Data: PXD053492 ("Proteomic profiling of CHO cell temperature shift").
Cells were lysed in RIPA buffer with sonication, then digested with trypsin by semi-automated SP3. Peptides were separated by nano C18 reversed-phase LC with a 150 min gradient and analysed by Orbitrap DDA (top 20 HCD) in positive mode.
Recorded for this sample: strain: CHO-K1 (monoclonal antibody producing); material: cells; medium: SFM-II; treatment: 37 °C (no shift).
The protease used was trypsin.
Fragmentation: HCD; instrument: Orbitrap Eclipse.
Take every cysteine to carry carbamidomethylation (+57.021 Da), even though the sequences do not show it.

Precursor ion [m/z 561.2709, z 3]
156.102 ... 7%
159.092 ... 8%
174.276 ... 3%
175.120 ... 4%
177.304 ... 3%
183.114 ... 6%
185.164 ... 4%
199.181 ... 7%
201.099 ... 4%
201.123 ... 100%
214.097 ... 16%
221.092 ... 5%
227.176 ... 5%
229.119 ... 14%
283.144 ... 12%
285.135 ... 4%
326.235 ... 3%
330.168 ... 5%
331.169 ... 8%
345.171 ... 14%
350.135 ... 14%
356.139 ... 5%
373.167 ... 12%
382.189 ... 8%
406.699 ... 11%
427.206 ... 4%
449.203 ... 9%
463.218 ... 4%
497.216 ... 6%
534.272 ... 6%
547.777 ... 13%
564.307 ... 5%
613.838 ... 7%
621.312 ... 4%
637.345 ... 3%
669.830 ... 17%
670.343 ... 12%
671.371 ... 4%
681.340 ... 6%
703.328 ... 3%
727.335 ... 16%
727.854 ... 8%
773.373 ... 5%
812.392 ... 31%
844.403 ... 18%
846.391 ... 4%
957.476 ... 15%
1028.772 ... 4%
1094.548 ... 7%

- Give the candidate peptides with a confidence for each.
  DIDPFHIYFCNLK [0.99]

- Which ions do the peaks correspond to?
  201.123,a2
229.119,b2
285.135,int(FH)
382.189,int(PFH)
497.216,int(DPFH)
534.272,y4
547.777,y8^2
621.312,y9^2
681.340,y5
844.403,y6
1094.548,y8

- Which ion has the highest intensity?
  m/z 201.123: a2, the first 2 residues (DI), charge 1+, minus CO.

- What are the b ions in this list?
  b2.